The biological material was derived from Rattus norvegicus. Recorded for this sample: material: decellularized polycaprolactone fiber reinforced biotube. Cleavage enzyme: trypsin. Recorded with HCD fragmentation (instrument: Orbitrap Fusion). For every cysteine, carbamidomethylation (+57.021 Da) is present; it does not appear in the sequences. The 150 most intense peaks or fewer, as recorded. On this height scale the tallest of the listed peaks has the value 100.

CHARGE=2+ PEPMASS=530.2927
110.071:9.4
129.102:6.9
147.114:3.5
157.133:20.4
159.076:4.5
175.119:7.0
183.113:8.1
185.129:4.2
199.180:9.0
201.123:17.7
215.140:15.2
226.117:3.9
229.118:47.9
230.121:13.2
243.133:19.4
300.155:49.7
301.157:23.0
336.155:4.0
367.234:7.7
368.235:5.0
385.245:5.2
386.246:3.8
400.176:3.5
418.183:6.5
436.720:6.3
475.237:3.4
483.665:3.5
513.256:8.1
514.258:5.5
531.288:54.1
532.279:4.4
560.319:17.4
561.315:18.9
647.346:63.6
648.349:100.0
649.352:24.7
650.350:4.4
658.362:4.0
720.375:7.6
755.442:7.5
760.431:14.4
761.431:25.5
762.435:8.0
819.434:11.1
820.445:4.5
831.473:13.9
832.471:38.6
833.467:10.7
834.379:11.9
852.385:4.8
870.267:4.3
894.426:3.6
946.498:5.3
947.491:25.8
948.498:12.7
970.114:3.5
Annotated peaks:
175.12  y(1)
201.12  a(2)
229.12  b(2)
230.12  b(2) isotope
300.16  b(3)
301.16  b(3) isotope
560.32  y(5)
647.35  y(6)
760.43  y(7)
831.47  y(8)
946.50  y(9)
Best match: LDAISGSLQR (confidence 0.99)
Mods: none
Share of listed intensity explained: 33%
Bond coverage: 6 of 9
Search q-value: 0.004
From protein: EMILIN-2 (Emilin2, F1LXD8)
Residues: 716-725
Neutral mass: 1058.571 Da
Order taken from the database: G6-Q9